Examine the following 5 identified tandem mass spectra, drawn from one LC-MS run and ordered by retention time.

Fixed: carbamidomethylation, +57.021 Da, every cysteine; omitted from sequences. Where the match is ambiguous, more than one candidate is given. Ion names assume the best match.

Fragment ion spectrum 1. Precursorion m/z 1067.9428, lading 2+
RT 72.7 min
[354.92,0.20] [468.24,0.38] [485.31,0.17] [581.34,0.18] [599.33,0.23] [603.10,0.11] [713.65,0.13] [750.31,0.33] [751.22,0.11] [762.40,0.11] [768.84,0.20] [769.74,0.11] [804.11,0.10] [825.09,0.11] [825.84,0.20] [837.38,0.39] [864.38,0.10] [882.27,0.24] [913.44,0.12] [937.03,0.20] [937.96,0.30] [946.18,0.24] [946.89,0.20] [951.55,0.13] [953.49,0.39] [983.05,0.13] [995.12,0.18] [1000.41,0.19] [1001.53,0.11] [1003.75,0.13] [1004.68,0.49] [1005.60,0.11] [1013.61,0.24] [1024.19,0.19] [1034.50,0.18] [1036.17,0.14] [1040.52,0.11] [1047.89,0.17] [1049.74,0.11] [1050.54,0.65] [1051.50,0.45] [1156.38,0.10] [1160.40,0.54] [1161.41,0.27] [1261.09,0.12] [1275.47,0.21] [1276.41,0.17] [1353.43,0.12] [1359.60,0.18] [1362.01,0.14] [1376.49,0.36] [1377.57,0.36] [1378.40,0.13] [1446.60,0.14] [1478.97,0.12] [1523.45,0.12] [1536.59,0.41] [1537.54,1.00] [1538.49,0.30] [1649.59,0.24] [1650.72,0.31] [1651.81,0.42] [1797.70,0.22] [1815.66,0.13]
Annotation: y6 = 750.31, y7 +S = 837.38, y8 +Y = 1000.41, y9 +C = 1160.40, y10 +D = 1275.47, y11 +T = 1376.49, y12 +C = 1536.59, y12 2+ = 768.84, y13 +L = 1649.59, b5 = 599.33, b13 = 1651.81, b15 2+ +YS = 951.55, y15-H2O 2+ = 937.03, b4-H2O = 468.24, b5-H2O = 581.34, b14-NH3 = 1797.70, y6 M+1 = 751.22, y8 M+1 = 1001.53, y9 M+1 = 1161.41, y10 M+1 = 1276.41, y11 M+1 = 1377.57, y13 M+1 = 1650.72
Suggested sequence: EDQLLCTDCYSHEYSSK
Certainty: 99%
Chemical formula: C88H131N23O35S2
Mass error: +4.3 ppm
Share of listed intensity explained: 41%

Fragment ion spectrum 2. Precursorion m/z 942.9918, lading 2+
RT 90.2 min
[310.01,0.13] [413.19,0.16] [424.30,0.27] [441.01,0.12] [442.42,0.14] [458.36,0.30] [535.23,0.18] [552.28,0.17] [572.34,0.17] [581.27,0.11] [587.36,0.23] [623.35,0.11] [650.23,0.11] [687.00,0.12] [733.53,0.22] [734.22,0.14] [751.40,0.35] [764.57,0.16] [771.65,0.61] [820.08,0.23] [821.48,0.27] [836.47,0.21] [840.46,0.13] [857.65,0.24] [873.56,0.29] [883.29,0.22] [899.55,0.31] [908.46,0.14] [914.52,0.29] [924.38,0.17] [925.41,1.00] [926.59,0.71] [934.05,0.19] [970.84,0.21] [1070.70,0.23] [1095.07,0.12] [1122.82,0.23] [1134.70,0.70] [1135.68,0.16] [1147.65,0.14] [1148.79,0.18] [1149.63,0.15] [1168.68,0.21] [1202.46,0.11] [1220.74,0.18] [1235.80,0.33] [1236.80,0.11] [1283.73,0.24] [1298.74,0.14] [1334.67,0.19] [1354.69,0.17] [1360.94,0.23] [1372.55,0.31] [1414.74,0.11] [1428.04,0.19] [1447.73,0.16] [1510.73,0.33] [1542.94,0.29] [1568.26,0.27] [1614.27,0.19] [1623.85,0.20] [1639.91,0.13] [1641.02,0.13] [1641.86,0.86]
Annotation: y4 = 458.36, y5 +E = 587.36, y10 = 1134.70, y11 +T = 1235.80, y12 2+ +H = 687.00, y14 +VA = 1542.94, b4 = 442.42, b6 +AH = 650.23, b7 +T = 751.40, b12 = 1298.74, b15 +ETL = 1641.86, b15 2+ = 821.48, y15-NH3 = 1639.91, b4-H2O = 424.30, b14-H2O = 1510.73, b15-H2O = 1623.85, precursor-H2O 2+ = 934.05, y10 M+1 = 1135.68, y11 M+1 = 1236.80, y15-NH3 M+1 = 1641.02
Suggested sequence: LDNVAHTPSSYIETLPK
Certainty: 99%
Chemical formula: C84H133N21O28
Mass error: +3.3 ppm
Share of listed intensity explained: 35%

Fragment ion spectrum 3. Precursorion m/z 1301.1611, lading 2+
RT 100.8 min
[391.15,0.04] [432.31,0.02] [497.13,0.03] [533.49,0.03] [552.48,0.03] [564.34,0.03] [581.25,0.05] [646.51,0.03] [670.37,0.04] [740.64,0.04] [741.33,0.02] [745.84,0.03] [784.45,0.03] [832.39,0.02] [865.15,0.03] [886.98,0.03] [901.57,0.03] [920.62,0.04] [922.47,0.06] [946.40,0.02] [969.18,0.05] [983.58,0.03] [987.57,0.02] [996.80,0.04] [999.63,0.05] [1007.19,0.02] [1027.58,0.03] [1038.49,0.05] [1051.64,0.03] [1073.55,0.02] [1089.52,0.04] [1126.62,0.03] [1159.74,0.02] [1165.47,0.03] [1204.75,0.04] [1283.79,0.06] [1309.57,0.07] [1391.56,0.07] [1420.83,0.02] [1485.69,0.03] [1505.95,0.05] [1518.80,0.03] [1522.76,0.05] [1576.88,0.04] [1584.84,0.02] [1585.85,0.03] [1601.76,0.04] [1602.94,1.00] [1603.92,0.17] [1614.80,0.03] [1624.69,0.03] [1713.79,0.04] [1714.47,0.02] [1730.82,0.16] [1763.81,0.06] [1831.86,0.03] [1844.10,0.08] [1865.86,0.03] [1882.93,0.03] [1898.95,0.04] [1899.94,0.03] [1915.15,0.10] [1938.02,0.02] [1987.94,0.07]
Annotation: y5 = 646.51, y7 +EG = 832.39, y11 = 1309.57, y13 +PV = 1505.95, y14 +P = 1602.94, y15 +Q = 1730.82, y16 +L = 1844.10, y17 +A = 1915.15, b10 = 999.63, b18 = 1898.95, y14-H2O = 1584.84, y14-NH3 = 1585.85, b7-NH3 = 670.37, b8-NH3 = 741.33, b16-H2O = 1614.80, b19-H2O = 1938.02, y14 M+1 = 1603.92, b18 M+1 = 1899.94
Suggested sequence: GTDNEVAALQPPVVQLHEGNPYPR
Certainty: 99%
Chemical formula: C114H177N33O37
Mass error: +3.6 ppm
Share of listed intensity explained: 55%

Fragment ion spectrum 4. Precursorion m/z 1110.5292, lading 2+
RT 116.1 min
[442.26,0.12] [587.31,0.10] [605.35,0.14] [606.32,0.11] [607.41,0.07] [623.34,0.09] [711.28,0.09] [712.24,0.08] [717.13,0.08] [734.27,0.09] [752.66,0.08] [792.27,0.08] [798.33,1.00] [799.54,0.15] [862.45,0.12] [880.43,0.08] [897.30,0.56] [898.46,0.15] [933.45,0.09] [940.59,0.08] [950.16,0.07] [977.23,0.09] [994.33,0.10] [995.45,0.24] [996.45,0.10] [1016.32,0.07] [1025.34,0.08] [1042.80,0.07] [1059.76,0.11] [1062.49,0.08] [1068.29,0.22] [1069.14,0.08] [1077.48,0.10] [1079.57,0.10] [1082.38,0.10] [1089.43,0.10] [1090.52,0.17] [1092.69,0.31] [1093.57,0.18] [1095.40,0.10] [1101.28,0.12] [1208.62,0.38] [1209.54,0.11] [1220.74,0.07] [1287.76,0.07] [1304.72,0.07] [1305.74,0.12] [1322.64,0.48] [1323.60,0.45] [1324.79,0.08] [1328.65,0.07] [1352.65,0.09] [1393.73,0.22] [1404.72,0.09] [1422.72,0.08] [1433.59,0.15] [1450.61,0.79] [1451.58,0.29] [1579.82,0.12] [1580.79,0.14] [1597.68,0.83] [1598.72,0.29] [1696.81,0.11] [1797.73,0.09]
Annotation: y5 = 711.28, y6 +S = 798.33, y7 +V = 897.30, y10 +TPI = 1208.62, y11 +N = 1322.64, y12 +A = 1393.73, y13 +G = 1450.61, y14 +F = 1597.68, y15 +V = 1696.81, y16 +T = 1797.73, y17 2+ +T = 950.16, b6 = 623.34, b14 = 1422.72, y9-H2O = 1089.43, y9-NH3 = 1090.52, y11-H2O = 1304.72, y13-NH3 = 1433.59, y14-H2O = 1579.82, y14-NH3 = 1580.79, b6-H2O = 605.35, b10-H2O = 994.33, b10-NH3 = 995.45, b11-H2O = 1095.40, b14-H2O = 1404.72, b13-H2O or y11-NH3 = 1305.74, b10-NH3 M+1 = 996.45, y10 M+1 = 1209.54, y13 M+1 = 1451.58, y14 M+1 = 1598.72
Suggested sequence: YSATTVFGANTPIVSCNFDR
Certainty: 98%
Chemical formula: C97H146N26O32S
Mass error: +5.5 ppm
Share of listed intensity explained: 64%

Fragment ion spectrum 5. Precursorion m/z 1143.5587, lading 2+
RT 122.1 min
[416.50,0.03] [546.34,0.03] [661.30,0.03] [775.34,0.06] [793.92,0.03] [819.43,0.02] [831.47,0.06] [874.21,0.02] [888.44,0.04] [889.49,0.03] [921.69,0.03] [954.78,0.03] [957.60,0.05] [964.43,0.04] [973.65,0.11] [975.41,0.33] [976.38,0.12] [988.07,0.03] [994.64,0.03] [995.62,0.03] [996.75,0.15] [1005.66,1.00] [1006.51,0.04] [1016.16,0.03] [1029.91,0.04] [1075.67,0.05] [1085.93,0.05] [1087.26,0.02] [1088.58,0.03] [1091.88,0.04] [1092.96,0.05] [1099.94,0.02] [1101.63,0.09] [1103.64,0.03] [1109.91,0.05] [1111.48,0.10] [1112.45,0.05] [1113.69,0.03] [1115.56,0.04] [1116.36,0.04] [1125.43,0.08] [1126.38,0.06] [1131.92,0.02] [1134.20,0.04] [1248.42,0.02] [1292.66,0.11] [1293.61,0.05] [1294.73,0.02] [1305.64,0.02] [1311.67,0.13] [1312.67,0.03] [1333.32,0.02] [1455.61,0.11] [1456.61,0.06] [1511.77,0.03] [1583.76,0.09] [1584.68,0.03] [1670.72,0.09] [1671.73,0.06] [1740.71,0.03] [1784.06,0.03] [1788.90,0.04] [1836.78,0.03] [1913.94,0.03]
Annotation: y4 = 546.34, y5 +D = 661.30, y6 +N = 775.34, y7 +L = 888.44, y8 +S = 975.41, y9 +L = 1088.58, y11 +M(ox)G = 1292.66, y12 +Y = 1455.61, y13 +Q = 1583.76, y14 +S = 1670.72, y17 2+ +PEL = 1005.66, y18 2+ +Y = 1087.26, b7 = 831.47, b11 = 1311.67, b13 +SL = 1511.77, b15 +ND = 1740.71, y17-H2O 2+ = 996.75, y8 M+1 = 976.38, b11 M+1 = 1312.67, y12 M+1 = 1456.61, y13 M+1 = 1584.68, y14 M+1 = 1671.73
Suggested sequence: LYPELSQYM(ox)GLSLNDEEIR
Certainty: 99%
Chemical formula: C100H156N24O35S
Mass error: +6.2 ppm
Share of listed intensity explained: 61%

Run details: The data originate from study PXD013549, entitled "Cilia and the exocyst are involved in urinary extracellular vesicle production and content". Organism: Canis lupus familiaris. Experimental condition: strain: MDCK; material: extracellular vesicles from conditioned medium; medium: MEM with 5% exosome-depleted FBS; extract: ultracentrifugation pellet, tryptic digest. Enzyme used for proteolysis: trypsin. MS instrument: LTQ Orbitrap Elite. The fragment scans are low resolution (about ±0.5 m/z).